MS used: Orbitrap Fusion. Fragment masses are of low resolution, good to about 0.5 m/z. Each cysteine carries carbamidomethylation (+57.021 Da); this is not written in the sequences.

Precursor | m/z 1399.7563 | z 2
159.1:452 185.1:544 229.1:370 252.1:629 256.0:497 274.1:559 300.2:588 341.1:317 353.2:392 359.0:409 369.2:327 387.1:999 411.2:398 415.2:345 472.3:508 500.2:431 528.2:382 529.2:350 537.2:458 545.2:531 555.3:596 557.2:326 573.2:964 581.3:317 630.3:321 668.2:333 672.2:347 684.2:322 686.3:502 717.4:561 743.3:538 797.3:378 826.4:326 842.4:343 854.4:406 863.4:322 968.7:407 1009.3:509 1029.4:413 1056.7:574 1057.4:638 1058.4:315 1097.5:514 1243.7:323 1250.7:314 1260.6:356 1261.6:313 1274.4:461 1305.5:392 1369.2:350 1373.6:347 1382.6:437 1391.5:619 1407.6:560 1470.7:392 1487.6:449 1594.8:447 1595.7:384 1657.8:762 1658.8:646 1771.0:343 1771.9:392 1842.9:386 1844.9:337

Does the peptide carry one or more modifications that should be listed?
Yes. To report: a heavy SILAC label on K18, a heavy SILAC label on K21 and a heavy SILAC label on K25.

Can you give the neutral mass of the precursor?
M = (m/z − 1.00728) × 2 = 2797.498 Da.

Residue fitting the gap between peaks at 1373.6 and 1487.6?
Between the peaks lies a gap of 114.0, matching asparagine (N), for which the residue mass is 114.0.

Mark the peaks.
159.1 imm. W, 252.1 y2, 256.0 b3-H2O, 274.1 b3, 353.2 y3, 369.2 b4-H2O, 387.1 b4, 545.2 a5, 555.3 b5-H2O, 573.2 b5, 668.2 b6-H2O, 686.3 b6, 717.4 y6, 743.3 b7, 842.4 b8, 1097.5 y9, 1260.6 y10, 1261.6 y10+i, 1373.6 y11, 1407.6 b14-H2O, 1487.6 y12, 1657.8 y14, 1658.8 y14+i, 1771.0 y15, 1771.9 y15+i

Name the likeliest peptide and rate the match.
GTDLWLGVDALGLNIYEK[Label:13C(6)15N(2)]DDK[Label:13C(6)15N(2)]LTPK[Label:13C(6)15N(2)], probability 0.99

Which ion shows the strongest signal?
m/z 387.1 represents b4, namely the first 4 residues (GTDL), charge 1+.

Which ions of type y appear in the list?
y2, y3, y6, y9, y10, y11, y12, y14 and y15.

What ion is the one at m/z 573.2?
mz=573.2; ion=b5; description=the first 5 residues (GTDLW), charge 1+

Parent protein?
Ezrin (EZR, P15311), residues 213 to 237.